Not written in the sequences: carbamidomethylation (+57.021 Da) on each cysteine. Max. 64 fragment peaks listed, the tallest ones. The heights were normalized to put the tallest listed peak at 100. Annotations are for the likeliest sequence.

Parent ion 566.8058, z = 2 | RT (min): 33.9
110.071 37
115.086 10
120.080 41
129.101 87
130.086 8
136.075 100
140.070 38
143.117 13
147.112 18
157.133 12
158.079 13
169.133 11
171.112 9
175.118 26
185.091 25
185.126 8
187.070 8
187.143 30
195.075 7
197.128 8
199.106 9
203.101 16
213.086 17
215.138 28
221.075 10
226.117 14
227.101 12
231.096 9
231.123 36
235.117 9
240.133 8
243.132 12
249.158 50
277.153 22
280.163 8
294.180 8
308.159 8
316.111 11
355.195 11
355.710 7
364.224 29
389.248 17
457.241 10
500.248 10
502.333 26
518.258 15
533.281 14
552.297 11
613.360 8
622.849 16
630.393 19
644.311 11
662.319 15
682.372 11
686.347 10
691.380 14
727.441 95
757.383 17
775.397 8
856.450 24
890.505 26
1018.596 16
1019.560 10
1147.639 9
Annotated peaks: y1 +K 147.112; y2 +F 294.180; y3 +Y 457.241; y5 +TQ 686.347; y6 +A 757.383; y7 +V 856.450; b2 +LY 277.153; y1-H2O 129.101; y1-NH3 130.086; a2 249.158; imm(F) 120.080; imm(Y) 136.075
Top candidate: LYVATQYFK (high)
Modifications: none
Molecular formula: C56H81N11O14
Matched intensity: 31%
Bond coverage: 6 of 8
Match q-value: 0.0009
Observed mass: 1131.597 Da
Residues whose order the peaks leave open: L1-Y2, T5-Q6
Probably mixed in: ETLEDAVKHPEKYPQLTIR [z=4] - y1 175.118; b2 231.096; y3 389.248; y4 502.333; y5 630.393; y6 727.441; y7 890.505; y8 1018.596; y9 1147.639

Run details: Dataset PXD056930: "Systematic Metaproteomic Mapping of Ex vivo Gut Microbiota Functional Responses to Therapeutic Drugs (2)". Conditions of this sample: organism: human gut metagenome; material: feces (ex vivo cultured gut microbiota). Proteins were proteolysed with trypsin. MS instrument: Orbitrap Exploris 480 | fragmentation: HCD.